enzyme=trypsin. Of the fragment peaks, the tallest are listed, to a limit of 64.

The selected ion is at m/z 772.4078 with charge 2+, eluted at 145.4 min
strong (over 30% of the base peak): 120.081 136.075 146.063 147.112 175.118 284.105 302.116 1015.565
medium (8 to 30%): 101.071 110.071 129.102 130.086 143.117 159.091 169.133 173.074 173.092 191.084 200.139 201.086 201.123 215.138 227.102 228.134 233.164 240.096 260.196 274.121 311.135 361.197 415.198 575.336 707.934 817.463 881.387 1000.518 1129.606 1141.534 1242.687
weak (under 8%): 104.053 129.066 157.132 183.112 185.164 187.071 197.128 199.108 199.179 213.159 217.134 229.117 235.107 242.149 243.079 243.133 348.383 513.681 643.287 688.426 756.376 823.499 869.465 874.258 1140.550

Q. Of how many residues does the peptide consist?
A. 13 amino acid residues.

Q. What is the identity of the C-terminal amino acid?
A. K (lysine).

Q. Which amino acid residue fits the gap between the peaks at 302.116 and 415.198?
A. The match is leucine or isoleucine (L/I): gap 113.082, residue mass 113.084.

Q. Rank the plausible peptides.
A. [Acetyl]-MQLNPTEISDLIK
Estimated confidence: 0.99
Other contenders: nothing close

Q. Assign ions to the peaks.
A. immonium Q at 101.071, immonium M at 104.053, y1-H2O at 129.102, y1-NH3 at 130.086, a1 at 146.063, y1 at 147.112, y2 at 260.196, a2 at 274.121, b2-H2O at 284.105, b2 at 302.116, b3 at 415.198, y5 at 575.336, int PTEISD at 643.287, y6 at 688.426, y7 at 817.463, y9 at 1015.565, y10 at 1129.606, y11 at 1242.687

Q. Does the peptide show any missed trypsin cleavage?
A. No missed sites.

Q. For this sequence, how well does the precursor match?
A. We calculate m/z 772.4054, so the error is +3.0 ppm.

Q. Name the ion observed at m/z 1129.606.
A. At m/z 1129.606 the ion is y10, which denotes the last 10 residues (NPTEISDLIK), charge 1+.